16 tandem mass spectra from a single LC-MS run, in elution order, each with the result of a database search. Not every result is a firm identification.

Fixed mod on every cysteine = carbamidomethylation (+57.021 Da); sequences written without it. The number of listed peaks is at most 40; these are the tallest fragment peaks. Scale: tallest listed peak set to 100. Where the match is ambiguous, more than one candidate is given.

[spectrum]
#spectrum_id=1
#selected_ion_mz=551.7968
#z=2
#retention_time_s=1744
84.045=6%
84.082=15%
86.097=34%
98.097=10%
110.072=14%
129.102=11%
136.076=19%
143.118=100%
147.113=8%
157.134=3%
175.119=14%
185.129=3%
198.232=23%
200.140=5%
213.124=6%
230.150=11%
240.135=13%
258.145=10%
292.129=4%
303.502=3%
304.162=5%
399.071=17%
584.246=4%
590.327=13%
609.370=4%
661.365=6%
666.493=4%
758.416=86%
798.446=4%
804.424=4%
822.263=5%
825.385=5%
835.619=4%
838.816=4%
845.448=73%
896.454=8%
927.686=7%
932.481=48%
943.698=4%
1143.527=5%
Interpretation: not identified

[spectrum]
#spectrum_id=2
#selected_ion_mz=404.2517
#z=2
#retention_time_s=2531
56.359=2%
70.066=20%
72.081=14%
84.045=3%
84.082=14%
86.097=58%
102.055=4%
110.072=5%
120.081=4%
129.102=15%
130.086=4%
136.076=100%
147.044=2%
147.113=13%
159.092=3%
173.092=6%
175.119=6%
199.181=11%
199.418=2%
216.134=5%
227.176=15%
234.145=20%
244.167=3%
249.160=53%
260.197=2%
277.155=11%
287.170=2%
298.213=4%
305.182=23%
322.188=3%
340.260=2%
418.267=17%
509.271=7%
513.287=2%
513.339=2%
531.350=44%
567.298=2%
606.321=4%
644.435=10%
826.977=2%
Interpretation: YLLLASK [high]
Annotated peaks: y1 147.113, y2 234.145, y3 305.182, y4 418.267, y5 531.350, y6 644.435, b2 277.155, y1-H2O 129.102, y1-NH3 130.086, y2-H2O 216.134, y3-H2O 287.170, y5-H2O 513.339, a2 249.160, LL-CO internal 199.181, LL internal 227.176, LLA internal 298.213, LLL internal 340.260, immonium K-NH3 84.082, immonium L/I 86.097, immonium Y 136.076

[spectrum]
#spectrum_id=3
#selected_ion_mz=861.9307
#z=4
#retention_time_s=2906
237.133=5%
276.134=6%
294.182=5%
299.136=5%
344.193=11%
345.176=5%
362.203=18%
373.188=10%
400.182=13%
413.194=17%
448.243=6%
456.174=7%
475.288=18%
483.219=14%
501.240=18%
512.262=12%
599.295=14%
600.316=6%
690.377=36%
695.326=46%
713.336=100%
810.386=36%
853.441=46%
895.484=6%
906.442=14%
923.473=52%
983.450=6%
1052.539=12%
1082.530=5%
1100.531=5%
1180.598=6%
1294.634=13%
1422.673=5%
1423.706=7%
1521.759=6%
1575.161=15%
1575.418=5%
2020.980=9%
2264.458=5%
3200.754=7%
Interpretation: unknown

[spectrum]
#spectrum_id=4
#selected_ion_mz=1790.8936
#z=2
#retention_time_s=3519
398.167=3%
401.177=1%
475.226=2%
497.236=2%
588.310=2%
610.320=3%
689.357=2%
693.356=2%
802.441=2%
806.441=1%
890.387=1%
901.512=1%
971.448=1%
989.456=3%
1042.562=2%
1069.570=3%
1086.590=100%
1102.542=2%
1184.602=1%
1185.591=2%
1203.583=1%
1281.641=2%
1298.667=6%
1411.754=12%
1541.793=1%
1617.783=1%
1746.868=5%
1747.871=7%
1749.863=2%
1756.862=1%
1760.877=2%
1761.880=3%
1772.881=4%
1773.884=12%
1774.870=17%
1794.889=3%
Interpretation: unassigned

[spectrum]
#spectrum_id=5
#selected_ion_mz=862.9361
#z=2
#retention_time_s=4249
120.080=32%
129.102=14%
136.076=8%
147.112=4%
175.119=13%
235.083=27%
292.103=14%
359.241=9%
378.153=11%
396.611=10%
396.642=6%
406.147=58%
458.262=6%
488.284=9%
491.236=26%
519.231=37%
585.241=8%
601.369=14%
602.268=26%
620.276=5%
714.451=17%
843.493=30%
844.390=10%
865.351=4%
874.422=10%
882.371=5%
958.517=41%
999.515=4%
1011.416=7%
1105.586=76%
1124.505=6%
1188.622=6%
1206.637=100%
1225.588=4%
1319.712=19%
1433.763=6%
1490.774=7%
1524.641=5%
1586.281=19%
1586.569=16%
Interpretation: ICYQKTESNLELAR [medium]
Annotated peaks: y1 175.119, y3 359.241, y4 488.284, y5 601.369, b9 1124.505, immonium Y 136.076

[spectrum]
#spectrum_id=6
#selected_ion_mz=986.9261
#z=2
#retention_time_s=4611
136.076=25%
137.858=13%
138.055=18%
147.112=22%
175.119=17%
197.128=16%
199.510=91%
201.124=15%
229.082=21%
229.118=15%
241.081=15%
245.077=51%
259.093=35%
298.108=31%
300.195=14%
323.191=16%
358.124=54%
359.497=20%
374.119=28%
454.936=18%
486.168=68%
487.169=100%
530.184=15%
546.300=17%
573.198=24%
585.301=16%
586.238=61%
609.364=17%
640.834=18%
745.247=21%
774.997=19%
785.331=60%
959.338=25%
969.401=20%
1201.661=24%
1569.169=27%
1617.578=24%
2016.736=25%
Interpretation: not identified

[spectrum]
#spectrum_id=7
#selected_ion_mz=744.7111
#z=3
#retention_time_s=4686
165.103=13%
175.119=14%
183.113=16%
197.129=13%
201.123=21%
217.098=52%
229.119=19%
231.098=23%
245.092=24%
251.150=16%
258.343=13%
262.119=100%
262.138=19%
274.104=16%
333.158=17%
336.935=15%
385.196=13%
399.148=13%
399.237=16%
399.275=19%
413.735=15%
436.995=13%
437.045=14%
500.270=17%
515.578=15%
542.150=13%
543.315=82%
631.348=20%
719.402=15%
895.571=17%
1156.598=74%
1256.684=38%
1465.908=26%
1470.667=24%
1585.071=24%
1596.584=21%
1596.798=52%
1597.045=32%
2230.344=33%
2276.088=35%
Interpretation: FNASDITEVVFEHLSPAIDK [fairly high]
Annotated peaks: y2 262.138, y5 543.315, y10 1156.598, b2 262.119, b3 333.158, b2-NH3 245.092, ASD internal 274.104

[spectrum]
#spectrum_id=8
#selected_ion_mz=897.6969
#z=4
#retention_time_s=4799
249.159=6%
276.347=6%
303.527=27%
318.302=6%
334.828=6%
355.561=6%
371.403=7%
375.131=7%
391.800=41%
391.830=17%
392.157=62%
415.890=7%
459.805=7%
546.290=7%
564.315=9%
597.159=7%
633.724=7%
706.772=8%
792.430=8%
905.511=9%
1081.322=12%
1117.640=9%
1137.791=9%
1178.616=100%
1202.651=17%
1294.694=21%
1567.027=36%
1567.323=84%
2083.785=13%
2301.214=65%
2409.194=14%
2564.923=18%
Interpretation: NNYYGADTTSVTPLEALFQRFHVNASLQAFGR [low]
Annotated peaks: y20 2301.214, y23²⁺ 1294.694, b3 392.157, b3-NH3 375.131

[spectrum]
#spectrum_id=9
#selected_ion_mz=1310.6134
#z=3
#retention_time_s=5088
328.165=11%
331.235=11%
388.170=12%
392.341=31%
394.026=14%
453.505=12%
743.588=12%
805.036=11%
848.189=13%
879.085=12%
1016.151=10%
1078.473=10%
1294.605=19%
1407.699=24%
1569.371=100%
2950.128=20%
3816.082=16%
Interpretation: no confident match

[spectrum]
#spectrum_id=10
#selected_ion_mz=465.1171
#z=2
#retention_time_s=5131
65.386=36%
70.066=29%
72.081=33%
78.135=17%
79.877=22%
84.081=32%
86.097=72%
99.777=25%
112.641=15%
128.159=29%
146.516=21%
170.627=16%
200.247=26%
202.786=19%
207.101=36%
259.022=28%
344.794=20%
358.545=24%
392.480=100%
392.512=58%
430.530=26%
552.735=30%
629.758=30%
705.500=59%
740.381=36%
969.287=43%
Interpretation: unassigned

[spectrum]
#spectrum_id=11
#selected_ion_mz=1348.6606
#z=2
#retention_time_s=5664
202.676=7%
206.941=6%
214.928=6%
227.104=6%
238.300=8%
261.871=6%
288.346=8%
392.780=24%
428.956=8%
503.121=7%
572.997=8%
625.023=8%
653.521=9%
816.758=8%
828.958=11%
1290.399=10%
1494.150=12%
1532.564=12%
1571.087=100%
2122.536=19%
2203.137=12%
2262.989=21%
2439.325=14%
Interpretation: unknown

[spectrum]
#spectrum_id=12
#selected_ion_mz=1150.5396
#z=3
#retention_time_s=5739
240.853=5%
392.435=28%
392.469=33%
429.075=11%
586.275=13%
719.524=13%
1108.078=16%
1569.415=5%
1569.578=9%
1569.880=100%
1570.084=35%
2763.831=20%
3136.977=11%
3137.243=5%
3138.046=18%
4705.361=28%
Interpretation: unassigned

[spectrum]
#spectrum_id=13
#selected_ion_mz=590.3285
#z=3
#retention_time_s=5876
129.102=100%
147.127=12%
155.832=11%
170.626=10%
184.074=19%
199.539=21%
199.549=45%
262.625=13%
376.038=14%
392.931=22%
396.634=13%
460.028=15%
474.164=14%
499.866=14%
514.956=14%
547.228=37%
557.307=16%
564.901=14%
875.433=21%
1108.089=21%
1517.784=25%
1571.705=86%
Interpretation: no peptide assigned

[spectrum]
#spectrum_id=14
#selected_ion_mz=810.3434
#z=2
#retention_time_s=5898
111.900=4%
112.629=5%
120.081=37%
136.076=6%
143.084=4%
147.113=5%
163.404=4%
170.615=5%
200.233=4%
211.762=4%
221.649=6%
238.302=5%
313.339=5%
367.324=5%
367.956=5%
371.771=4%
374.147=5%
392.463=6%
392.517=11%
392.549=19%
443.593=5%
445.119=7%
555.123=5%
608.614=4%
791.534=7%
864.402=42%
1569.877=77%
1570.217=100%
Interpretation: none found

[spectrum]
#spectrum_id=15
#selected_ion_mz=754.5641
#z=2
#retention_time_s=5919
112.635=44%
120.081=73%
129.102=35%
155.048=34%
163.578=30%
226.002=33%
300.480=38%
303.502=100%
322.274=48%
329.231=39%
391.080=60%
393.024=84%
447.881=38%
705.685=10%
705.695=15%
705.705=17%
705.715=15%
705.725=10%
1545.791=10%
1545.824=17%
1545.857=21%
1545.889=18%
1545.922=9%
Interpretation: unidentified

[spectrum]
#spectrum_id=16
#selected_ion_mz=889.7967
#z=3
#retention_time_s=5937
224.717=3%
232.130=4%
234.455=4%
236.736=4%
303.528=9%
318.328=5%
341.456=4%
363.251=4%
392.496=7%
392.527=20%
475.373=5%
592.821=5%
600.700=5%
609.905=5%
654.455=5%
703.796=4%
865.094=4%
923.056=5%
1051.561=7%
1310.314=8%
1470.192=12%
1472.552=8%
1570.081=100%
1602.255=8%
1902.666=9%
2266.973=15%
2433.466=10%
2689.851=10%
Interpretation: not identified

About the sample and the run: This one is from Schistosoma mansoni. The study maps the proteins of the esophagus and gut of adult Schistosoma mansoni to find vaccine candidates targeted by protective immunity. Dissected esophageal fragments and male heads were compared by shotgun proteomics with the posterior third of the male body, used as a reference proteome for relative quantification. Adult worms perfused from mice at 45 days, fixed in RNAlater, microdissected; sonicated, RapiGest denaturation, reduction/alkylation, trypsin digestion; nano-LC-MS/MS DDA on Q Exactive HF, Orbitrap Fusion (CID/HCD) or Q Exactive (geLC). Conditions of this sample: material: esophageal fragment; time: adult, 45 days after mouse infection. Proteins were cut into peptides with trypsin.